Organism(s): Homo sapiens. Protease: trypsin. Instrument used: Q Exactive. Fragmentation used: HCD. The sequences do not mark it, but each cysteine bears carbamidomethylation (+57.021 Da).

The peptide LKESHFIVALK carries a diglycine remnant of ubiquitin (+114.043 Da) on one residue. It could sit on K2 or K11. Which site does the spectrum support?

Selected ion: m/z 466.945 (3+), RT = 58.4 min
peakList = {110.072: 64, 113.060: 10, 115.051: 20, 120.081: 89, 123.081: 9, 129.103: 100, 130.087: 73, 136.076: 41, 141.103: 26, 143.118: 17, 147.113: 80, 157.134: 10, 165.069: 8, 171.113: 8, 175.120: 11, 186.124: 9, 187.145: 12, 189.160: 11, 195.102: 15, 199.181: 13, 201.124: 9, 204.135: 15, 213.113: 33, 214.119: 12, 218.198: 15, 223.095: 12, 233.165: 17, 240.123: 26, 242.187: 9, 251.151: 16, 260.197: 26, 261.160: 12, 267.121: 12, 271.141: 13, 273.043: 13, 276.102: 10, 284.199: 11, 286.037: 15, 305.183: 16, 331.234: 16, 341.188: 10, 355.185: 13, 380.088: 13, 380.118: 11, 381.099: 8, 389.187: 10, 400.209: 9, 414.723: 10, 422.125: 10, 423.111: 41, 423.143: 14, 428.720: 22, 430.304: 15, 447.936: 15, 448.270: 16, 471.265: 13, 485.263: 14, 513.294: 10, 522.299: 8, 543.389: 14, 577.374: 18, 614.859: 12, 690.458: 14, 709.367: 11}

A modification at K2 accounts for y1 at 147.113, y2 at 260.197 and b6++ at 428.720, whereas one at K11 does not. The modification sits at K2, so the peptide is LK(+114.04)ESHFIVALK.

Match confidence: 99%
Explained peaks:
H immonium	110.072
F immonium	120.081
y1-H2O	129.103
y1-NH3	130.087
y1	147.113
y2-H2O	242.187
y2	260.197
internal IVA	284.199
y3	331.234
b5++	355.185
b6++	428.720
y4	430.304
y9-H2O++	513.294
y9++	522.299
y5	543.389
y6	690.458
b5	709.367